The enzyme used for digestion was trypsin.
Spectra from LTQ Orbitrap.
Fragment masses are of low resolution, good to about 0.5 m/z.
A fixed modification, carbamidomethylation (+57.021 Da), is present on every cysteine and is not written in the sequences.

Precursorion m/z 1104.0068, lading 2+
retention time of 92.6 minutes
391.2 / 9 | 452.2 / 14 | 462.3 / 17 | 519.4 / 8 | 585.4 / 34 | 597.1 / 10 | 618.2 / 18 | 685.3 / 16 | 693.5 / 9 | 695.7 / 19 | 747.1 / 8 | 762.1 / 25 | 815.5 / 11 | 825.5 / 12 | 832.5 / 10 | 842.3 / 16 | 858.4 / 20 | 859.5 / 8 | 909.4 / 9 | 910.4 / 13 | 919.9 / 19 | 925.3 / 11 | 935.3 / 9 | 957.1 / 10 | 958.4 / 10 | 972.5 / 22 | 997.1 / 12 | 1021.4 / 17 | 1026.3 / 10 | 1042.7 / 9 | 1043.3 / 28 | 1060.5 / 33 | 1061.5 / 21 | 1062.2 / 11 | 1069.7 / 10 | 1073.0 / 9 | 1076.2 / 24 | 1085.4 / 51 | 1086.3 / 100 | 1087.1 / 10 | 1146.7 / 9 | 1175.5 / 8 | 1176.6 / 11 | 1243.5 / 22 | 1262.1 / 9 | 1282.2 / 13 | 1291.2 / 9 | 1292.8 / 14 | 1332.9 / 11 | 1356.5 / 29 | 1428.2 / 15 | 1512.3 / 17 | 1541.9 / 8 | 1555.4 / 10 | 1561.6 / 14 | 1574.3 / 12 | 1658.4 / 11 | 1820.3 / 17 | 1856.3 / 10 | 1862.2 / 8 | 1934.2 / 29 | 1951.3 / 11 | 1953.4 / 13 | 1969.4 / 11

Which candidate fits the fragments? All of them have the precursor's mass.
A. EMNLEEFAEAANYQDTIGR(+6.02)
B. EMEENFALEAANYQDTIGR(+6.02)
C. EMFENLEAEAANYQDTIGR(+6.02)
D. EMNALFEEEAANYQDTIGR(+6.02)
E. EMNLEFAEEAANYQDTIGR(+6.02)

B, which is EMEENFALEAANYQDTIGR(+6.02). Matched b and y ion counts: 8 for A, 12 for B, 8 for C, 8 for D and 8 for E.

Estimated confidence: 99%
Ions assigned: 452.2: y4, 858.4: y7, 972.5: y8, 1043.3: y9, 1243.5: y11, 1356.5: y12, 909.4: y16(2+), 1026.3: y9-17, 762.1: b6-18, 1076.2: b9-17, 859.5: y7 isotope